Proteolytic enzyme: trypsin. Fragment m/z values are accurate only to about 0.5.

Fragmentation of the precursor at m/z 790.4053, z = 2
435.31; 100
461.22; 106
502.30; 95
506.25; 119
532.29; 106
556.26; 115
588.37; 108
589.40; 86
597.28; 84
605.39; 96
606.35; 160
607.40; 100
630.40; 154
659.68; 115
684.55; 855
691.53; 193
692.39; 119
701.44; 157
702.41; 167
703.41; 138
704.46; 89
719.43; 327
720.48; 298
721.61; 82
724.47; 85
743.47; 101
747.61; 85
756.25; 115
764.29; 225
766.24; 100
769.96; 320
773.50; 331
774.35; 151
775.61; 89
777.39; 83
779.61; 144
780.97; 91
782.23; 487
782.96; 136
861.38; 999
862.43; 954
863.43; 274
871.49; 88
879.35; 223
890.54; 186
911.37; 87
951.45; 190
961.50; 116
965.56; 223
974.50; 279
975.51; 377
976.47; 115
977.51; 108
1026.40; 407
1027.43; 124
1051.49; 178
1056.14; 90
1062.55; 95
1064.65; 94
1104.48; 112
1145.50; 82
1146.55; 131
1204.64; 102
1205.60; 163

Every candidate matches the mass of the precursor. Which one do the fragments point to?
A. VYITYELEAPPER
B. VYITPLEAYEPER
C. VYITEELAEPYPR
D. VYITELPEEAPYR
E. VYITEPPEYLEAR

Result: D, VYITELPEEAPYR. Matched ions (b and y): 2 for A, 3 for B, 7 for C, 10 for D and 6 for E.

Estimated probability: 0.99
Fragment matches:
  435.31 y3
  506.25 y4
  764.29 y6
  861.38 y7
  974.50 y8
  1204.64 y10
  606.35 b5
  719.43 b6
  1145.50 b10
  588.37 b5-H2O
  701.44 b6-H2O
  782.23 precursor-NH3²⁺